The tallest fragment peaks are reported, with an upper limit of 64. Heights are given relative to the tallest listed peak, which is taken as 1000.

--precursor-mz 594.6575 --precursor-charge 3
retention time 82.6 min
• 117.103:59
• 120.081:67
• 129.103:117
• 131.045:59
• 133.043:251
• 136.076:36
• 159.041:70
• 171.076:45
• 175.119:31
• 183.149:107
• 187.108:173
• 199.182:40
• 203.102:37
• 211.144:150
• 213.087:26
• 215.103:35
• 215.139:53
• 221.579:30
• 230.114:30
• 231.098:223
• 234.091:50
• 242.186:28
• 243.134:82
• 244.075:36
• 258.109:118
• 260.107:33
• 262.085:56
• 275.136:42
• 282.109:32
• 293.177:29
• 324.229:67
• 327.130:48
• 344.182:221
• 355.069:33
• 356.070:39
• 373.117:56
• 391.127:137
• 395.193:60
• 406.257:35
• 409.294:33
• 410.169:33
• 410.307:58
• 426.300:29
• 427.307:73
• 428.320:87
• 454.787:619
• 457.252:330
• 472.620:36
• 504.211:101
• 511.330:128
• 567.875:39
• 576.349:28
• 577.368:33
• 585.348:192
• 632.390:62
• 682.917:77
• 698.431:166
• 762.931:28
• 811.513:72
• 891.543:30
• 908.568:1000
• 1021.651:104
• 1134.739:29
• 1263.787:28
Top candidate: [Carbamyl]-DVC[Carbamidomethyl]TELLPLIKPQGR
Assignment confidence: 0.99
Modified residues: carbamylation on the N-terminus and carbamidomethylation on C3 | Elemental formula: C77H132N22O24S | Bond coverage: 12 of 14 | From protein: Carbonyl reductase [NADPH] 1 (CBR1, P16152) | Neutral mass: 1780.951 Da | Stretches of unproven order: P12-G14
Labelled peaks: y1+ 175.119 | y4+ 457.252 | y5+ 585.348 | y5++ 293.177 | y6+ 698.431 | y7+ 811.513 | y7++ 406.257 | y8+ 908.568 | y8++ 454.787 | y9+ 1021.651 | y9++ 511.330 | y10+ 1134.739 | y10++ 567.875 | y11+ 1263.787 | y11++ 632.390 | y12++ 682.917 | y13++ 762.931 | b1+ 159.041 | b2+ 258.109 | y8-NH3+ 891.543 | a1+ 131.045 | a2+ 230.114 | internal-LP-CO 183.149 | internal-TE-CO 203.102 | internal-LP 211.144 | internal-TE-H2O 213.087 | internal-EL-CO 215.139 | internal-TE 231.098 | internal-C[Carbamidomethyl]T-CO 234.091 | internal-IK 242.186 | internal-EL 243.134 | internal-C[Carbamidomethyl]T-H2O 244.075 | internal-VC[Carbamidomethyl] 260.107 | internal-C[Carbamidomethyl]T 262.085 | internal-LLP 324.229 | internal-TEL 344.182 | internal-C[Carbamidomethyl]TE-H2O 373.117 | internal-C[Carbamidomethyl]TE 391.127 | internal-C[Carbamidomethyl]TEL 504.211 | immonium C(cam) 133.043

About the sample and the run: Taxonomy: Homo sapiens. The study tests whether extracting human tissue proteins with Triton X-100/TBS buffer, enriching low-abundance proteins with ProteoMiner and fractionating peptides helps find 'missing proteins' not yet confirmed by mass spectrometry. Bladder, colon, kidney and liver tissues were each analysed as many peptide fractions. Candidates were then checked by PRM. Sample conditions: material: liver tissue; method: LC-MS/MS, Q Exactive HF. The peptides result from digestion with trypsin. How were the ions fragmented? By HCD.